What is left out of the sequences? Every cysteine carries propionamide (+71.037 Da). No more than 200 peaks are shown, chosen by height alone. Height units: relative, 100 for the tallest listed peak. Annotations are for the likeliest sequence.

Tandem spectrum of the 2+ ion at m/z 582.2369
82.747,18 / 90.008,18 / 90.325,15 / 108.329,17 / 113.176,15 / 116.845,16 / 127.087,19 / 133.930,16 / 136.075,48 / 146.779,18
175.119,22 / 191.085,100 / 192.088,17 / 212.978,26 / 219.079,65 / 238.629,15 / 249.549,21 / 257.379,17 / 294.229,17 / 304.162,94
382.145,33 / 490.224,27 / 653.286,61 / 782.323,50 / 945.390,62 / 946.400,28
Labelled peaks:
175.119: y1
304.162: y2
490.224: y4
653.286: y5
782.323: y6
945.390: y7
219.079: b2
382.145: b3
191.085: a2
136.075: immonium Y
192.088: a2 isotope
946.400: y7 isotope
Candidates:
* M[Oxidation]AYEYADER - 0.99
PTMs: oxidation on M1 | Molecular formula: C49H70N12O19S | Calculated mass: 1162.4601 Da | Precursor error: -0.7 ppm | Intensity explained: 71% | Cleavages seen: 6 of 8 | Neutral mass: 1162.459 Da

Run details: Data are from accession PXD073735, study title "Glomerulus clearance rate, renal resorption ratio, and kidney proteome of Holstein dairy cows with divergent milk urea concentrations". The sample originates from Bos taurus. Protein cleavage by trypsin. Mass spectrometer used: Q Exactive HF.